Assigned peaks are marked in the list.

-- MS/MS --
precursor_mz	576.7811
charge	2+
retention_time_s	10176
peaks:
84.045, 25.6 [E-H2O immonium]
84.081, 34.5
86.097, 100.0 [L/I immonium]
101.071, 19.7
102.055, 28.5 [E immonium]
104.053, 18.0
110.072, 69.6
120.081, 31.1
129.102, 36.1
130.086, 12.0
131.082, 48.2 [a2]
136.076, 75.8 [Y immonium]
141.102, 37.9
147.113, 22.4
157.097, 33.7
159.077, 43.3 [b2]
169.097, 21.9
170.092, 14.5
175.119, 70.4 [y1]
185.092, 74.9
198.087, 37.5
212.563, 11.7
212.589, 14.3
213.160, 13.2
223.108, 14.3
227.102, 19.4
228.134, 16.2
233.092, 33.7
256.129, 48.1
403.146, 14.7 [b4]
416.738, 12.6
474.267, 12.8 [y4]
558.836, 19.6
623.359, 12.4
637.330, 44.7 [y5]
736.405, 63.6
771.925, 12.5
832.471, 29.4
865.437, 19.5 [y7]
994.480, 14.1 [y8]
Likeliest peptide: SAEDIYEAVR
Conf.: almost certain, 99%
Not ruled out: none close
PTMs: none
Molecular formula: C49H77N13O19
Explained intensity: 39%
Cleavages seen: 6 of 9
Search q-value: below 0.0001
Protein: Serine protease HTRA2, mitochondrial (HTRA2, F7IP65)
Protein positions: 423-432
Species: Callithrix jacchus

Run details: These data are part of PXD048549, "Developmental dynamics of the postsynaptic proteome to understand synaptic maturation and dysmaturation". Species listed for the study: Callithrix jacchus and Mus musculus. The sample: health: normal; time: adult; extract: postsynaptic density fraction. The protein sample was treated with trypsin for digestion. Instrument = Q Exactive HF-X; fragmentation = HCD.